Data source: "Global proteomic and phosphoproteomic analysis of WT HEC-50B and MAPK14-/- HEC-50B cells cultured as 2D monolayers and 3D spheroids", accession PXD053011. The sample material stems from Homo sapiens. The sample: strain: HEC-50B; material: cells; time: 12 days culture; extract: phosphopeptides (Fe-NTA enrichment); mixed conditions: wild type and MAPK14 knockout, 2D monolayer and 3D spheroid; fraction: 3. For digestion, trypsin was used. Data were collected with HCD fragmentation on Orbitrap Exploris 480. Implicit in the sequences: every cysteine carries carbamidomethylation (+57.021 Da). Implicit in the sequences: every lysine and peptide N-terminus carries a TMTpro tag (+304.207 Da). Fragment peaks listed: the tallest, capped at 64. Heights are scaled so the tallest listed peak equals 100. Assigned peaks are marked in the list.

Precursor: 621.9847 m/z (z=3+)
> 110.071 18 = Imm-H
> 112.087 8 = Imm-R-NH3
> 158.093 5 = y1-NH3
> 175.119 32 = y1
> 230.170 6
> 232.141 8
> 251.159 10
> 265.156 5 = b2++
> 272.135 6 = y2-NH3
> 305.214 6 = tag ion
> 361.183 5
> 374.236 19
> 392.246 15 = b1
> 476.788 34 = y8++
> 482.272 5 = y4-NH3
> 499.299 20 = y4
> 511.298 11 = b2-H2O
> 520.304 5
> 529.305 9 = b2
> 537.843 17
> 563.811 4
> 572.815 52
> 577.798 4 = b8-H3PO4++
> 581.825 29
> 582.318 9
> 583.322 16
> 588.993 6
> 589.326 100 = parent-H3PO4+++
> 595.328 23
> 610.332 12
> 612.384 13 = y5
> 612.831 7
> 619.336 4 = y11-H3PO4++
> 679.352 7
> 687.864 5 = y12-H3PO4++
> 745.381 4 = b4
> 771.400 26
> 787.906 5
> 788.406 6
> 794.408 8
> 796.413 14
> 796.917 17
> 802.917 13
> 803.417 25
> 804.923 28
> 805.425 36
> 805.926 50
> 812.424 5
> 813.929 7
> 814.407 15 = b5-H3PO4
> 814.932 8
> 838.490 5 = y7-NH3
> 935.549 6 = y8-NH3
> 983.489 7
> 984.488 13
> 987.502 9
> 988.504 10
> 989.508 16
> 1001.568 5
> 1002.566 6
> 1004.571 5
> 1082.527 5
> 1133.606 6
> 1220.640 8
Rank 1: SHSES(ph)PSRLPINR [fair, 65%] or SHS(ph)ESPSRLPINR [speculative, 35%]